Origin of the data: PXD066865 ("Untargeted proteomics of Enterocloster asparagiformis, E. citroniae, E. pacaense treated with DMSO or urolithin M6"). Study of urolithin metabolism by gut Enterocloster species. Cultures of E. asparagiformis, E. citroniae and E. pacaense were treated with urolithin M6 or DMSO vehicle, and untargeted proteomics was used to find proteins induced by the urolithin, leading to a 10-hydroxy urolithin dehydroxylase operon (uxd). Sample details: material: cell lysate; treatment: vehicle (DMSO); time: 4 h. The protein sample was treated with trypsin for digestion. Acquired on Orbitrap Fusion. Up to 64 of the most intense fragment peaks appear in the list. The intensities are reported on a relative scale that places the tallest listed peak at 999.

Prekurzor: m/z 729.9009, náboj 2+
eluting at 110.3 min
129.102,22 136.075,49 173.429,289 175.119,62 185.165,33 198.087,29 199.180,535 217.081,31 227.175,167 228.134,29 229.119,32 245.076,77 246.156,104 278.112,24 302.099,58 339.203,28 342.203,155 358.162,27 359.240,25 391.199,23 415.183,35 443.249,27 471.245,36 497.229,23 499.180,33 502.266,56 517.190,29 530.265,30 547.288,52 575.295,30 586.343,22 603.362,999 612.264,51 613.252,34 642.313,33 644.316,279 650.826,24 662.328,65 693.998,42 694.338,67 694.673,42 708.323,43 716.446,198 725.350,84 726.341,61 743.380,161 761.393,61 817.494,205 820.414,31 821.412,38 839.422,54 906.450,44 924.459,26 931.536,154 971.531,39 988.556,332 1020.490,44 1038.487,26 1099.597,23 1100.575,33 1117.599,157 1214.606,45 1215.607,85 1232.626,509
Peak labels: {"y1": 175.119, "y2": 246.156, "y3": 359.240, "y5": 603.362, "y6": 716.446, "y7": 817.494, "y8": 931.536, "y9": 988.556, "y10": 1117.599, "y11": 1232.626, "b2": 227.175, "b3": 342.203, "b4": 471.245, "b6": 642.313, "y9-NH3": 971.531, "y10-H2O": 1099.597, "y11-H2O": 1214.606, "y11-NH3": 1215.607, "b7-H2O": 725.350, "b8-NH3": 839.422, "a2": 199.180, "a4": 443.249, "internal DE-CO": 217.081, "internal ID": 229.119, "internal DE": 245.076, "internal DEG": 302.099, "internal IDE": 358.162, "internal IDEG": 415.183}
Peptide call: LIDEGNTIPFIAR
Estimated probability: 99%
Formula: C66H107N17O20
Calculated mass: 1457.7878 Da
Explained intensity: 68%
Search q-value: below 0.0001
Order not shown by the fragments: P9-F10